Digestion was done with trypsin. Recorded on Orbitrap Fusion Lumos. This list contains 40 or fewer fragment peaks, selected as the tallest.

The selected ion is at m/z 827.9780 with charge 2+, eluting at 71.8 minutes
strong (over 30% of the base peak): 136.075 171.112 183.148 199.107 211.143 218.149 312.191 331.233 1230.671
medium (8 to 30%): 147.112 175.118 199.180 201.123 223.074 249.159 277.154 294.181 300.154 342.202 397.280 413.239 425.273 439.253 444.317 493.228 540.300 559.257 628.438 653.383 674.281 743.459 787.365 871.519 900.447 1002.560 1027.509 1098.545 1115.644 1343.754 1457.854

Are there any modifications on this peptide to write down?
Yes. Present: oxidation on P2.

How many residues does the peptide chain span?
The peptide is 15 residues long.

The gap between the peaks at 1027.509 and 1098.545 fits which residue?
For a gap of 71.036, the match is alanine (A), with residue mass 71.037.

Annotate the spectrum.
[(147.112, "y1"), (218.149, "y2"), (331.233, "y3"), (444.317, "y4"), (628.438, "y6"), (743.459, "y7"), (871.519, "y8"), (1002.560, "y9"), (1115.644, "y10"), (1230.671, "y11"), (425.273, "b4"), (540.300, "b5"), (653.383, "b6"), (1027.509, "b9"), (1098.545, "b10"), (201.123, "y2-NH3"), (397.280, "a4"), (300.154, "int DAL"), (413.239, "int DALI")]

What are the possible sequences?
VP[+15.9949]LVDLMQDALILAK
P(correct): 99%

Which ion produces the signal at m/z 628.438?
Peak at m/z 628.438, assigned y6: the last 6 residues (ALILAK), charge 1+.

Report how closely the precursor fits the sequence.
Since the calculated m/z is 827.9760, the error works out to +2.4 ppm.

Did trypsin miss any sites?
There are none.